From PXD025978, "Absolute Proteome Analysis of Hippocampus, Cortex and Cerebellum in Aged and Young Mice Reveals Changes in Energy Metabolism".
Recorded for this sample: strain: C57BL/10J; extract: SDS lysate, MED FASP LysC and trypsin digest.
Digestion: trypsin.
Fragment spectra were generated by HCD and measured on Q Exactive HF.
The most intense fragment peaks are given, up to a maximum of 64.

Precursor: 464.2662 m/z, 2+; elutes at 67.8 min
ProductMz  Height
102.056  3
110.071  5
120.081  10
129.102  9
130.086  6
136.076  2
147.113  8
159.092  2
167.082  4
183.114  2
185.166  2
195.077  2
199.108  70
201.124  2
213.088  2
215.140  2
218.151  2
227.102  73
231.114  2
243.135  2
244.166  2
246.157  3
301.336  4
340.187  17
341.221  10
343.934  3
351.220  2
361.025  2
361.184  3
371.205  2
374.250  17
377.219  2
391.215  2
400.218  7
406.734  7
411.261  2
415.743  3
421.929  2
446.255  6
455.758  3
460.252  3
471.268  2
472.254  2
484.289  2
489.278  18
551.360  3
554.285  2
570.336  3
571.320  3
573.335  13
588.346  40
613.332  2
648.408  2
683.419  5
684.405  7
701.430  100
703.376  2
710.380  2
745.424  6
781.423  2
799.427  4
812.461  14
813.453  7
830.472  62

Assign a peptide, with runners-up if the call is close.
PELVDRAK, 99%

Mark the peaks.
102.056 imm E, 129.102 y1-H2O, 130.086 y1-NH3, 147.113 y1, 199.108 a2, 201.124 y2-NH3, 215.140 EL-CO internal, 218.151 y2, 227.102 b2, 243.135 EL internal, 340.187 b3, 351.220 y6(2+), 371.205 VDR internal, 374.250 y3, 391.215 b7(2+), 406.734 y7-H2O(2+), 415.743 y7(2+), 455.758 prec-NH3(2+), 471.268 y4-H2O, 472.254 y4-NH3, 484.289 LVDR internal, 489.278 y4, 554.285 b5, 570.336 y5-H2O, 571.320 y5-NH3, 588.346 y5, 683.419 y6-H2O, 684.405 y6-NH3, 701.430 y6, 710.380 b6, 781.423 b7, 812.461 y7-H2O, 813.453 y7-NH3, 830.472 y7

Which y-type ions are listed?
y1, y2, y3, y4, y5, y6 and y7.

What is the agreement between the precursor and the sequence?
Calculation gives m/z 464.2665, hence an error of -0.7 ppm.

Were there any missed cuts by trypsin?
Yes: after R6 (1 in all).